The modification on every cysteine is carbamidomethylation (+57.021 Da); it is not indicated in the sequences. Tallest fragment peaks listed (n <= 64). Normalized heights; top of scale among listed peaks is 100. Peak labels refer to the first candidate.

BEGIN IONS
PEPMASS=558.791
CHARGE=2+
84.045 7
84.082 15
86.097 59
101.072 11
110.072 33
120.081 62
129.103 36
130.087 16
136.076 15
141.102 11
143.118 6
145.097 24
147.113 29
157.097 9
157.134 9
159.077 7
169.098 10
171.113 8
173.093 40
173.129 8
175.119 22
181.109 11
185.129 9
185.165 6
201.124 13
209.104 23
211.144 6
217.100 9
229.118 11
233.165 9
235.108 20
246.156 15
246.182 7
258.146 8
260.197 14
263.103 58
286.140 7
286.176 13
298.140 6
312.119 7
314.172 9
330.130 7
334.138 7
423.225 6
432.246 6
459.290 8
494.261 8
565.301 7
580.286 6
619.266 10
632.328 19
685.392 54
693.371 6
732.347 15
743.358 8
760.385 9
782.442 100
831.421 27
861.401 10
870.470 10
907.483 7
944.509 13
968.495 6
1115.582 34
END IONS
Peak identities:
147.11	y1 +K
260.20	y2 +L
432.25	y4 +GD
632.33	y6 +AE
760.39	y7 +Q
831.42	y8 +A
944.51	y9 +L
173.09	b2 +TA
286.18	b3 +L
129.10	y1-H2O
130.09	y1-NH3
743.36	y7-NH3
145.10	a2
286.14	int GDL
84.05	E-H2O immonium
84.08	K-NH3 immonium
86.10	L/I immonium
101.07	Q immonium
Peptide call: TALAQAEGDLK
How sure: strong, 90%
Modifications: none; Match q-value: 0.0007

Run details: Taxon: Sordaria macrospora. Mycelium ground in liquid nitrogen, lysed, SDS-denatured; biotinylated proteins enriched on Strep-Tactin Sepharose, short SDS-PAGE, in-gel trypsin digest, C18 StageTips; nanoLC C18 50 cm, Q Exactive HF, HCD, label-free quantification (MaxQuant). Sample details: material: mycelium; medium: Sordaria Westergaard's medium with 50 nM biotin and 40 mg/L arginine; time: 4 days growth; treatment: biotin boost 10 µM, 30 min; extract: biotin affinity purification (Strep-Tactin). Protein digestion was performed with trypsin. The mass spectrometer was Q Exactive HF. Fragment m/z values are singly charged equivalents where a charge could be assigned, and as recorded otherwise.